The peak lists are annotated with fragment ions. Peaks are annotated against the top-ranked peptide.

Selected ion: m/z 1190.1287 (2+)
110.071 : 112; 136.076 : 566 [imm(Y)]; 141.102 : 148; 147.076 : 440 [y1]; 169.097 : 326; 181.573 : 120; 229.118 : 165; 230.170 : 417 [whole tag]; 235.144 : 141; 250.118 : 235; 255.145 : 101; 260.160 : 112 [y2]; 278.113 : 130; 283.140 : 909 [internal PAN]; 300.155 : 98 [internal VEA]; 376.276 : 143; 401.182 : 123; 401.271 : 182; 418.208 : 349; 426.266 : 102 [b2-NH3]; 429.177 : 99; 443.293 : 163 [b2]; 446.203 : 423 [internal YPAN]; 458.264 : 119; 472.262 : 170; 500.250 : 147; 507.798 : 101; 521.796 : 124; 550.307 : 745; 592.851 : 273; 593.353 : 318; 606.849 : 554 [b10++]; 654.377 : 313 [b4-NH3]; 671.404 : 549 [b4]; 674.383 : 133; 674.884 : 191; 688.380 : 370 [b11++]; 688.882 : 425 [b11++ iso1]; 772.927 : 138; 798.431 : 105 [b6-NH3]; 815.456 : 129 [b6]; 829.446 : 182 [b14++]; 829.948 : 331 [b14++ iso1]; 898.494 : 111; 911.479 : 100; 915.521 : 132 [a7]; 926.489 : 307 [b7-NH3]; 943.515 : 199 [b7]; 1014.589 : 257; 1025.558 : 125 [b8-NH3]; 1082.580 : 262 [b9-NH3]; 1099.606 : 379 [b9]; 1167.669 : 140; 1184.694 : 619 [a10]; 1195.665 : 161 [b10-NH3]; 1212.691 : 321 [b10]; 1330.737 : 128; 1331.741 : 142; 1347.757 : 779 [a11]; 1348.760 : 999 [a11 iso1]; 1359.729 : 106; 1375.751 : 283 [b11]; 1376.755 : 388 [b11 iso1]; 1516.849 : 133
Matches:
* (tmt)-GRLDSGQVGLYPANYVEAIQ 99%
Elemental formula: C103[13C]4H168N27[15N]O33 | Precursor mass error: -0.2 ppm | Share of listed intensity explained: 65% | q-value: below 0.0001 | From protein: Protein kinase C and casein kinase substrate in neurons protein 2 (Pacsin2, Q9WVE8) | Location: 467-486 | Protein's organism: Mus musculus

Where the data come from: The origin of the sample is Mus musculus. Recorded for this sample: strain: C57BL/6J background; material: hippocampus; time: postnatal day 20; extract: total proteome (phospho-enrichment flow-through), high-pH reversed-phase fraction; tmt mix: 5 control and 5 Ndr1/2 double knockout hippocampi; fraction: high-pH fraction 4. Digestion of the proteins employed trypsin. How were the spectra acquired? On Orbitrap Eclipse, using HCD.